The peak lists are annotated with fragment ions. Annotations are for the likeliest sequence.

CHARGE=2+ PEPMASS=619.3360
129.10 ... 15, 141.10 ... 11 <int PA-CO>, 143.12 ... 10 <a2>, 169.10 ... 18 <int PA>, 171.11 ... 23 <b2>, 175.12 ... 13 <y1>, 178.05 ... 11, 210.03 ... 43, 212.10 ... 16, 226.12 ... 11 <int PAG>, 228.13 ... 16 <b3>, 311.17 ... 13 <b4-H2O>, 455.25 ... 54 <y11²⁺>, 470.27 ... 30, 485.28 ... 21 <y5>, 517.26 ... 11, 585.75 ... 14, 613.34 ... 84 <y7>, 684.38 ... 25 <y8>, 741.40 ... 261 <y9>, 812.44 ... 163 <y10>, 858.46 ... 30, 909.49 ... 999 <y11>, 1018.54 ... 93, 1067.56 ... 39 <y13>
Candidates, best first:
- VAGTPAGAGAAAAPR (secure, 99%)
Modified residues: none | Formula: C52H88N18O17 | Calculated monoisotopic mass: 1236.6575 Da | Mass error: -0.0 ppm | Matched intensity: 87% | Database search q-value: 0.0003 | From protein: Peroxisome biogenesis 22-like (CHLRE_06g283150v5, A0A2K3DPS4) | Organism: Chlamydomonas reinhardtii | Measured neutral mass: 1236.657 Da

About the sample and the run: The analysed material came from Chlamydomonas reinhardtii. The sample: material: isolated lipid droplets; treatment: nitrogen starvation; genotype: wild type. Proteins were digested with trypsin. Data were collected on Q Exactive HF.